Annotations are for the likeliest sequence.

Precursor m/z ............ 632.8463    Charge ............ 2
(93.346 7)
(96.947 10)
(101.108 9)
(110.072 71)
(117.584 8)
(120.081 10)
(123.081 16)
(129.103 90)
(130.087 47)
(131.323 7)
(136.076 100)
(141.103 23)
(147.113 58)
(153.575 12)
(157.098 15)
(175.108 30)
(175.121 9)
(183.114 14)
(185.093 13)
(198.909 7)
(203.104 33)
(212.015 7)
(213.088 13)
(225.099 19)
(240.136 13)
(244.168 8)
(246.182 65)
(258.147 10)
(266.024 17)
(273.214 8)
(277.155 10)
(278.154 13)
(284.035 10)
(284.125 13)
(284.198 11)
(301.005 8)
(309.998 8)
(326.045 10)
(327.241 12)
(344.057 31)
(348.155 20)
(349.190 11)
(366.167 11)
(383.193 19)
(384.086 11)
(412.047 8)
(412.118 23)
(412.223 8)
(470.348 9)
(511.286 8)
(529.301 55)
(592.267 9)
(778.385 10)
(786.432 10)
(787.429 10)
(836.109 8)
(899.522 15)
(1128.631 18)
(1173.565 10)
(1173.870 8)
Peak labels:
- y1 +K, 147.113
- y2 +V, 246.182
- y5 +PAD, 529.301
- y7 +EK, 786.432
- y8 +L, 899.522
- b2 +TT, 203.104
- b3 +Y, 366.167
- y1-H2O, 129.103
- y1-NH3, 130.087
- y5-H2O, 511.286
- b2-H2O, 185.093
- b3-H2O, 348.155
- a2, 175.108
- int. EK-H2O, 240.136
- int. EK, 258.147
- int. YL, 277.155
- int. PAD, 284.125
- int. PADV, 383.193
- int. KPAD, 412.223
- Imm-K, 101.108
- Imm-Y, 136.076
Peptide candidates:
* TTYLEKPADVK - near certain
Modifications: none; Elemental formula: C57H93N13O19; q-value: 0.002; Taxon: Nitrospira moscoviensis; Residues the ladder does not order: E5-K6, P7-D9

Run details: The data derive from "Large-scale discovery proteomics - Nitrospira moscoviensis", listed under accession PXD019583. Taxon: Nitrospira moscoviensis. Conditions of this sample: strain: M-1; genome: NZ_CP011801.1; material: cells; medium: NOB mineral salts medium with nitrite; setting: membrane bioreactor, steady state; extract: membrane protein fraction (DDM solubilised). Digested with trypsin. Measured on Q Exactive.